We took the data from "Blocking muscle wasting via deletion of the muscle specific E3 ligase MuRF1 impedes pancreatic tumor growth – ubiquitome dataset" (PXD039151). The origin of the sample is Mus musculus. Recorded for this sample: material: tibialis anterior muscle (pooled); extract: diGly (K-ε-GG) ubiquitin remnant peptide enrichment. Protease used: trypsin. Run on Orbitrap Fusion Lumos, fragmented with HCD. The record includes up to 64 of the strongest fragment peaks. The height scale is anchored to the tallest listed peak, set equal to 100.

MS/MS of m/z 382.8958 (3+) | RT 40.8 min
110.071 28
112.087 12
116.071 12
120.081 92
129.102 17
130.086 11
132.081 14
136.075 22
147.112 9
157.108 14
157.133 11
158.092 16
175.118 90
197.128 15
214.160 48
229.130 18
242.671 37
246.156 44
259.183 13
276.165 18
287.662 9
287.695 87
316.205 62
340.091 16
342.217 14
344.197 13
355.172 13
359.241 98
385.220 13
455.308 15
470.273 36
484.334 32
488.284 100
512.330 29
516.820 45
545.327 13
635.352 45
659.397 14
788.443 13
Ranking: {"RK(gg)LFELAR": 0.99}
Calculated monoisotopic mass: 1145.6669 Da; Mass error: -1.2 ppm; Cleavages seen: 5 of 7; From protein: CUE domain-containing protein 1 (Cuedc1, Q8R3V6); Position in protein: 319-326; Protein's organism: Mus musculus; Measured neutral mass: 1145.666 Da; Order not fixed by the main ion series: R1-L3
Peak labels: immonium R-NH3 (112.09) | immonium F (120.08) | y1-H2O (157.11) | y1-NH3 (158.09) | y1 (175.12) | y2-NH3 (229.13) | y2 (246.16) | y3-NH3 (342.22) | y3 (359.24) | y4-H2O (470.27) | a3 (484.33) | y4 (488.28) | b3 (512.33) | y5 (635.35) | b4 (659.40) | b5 (788.44)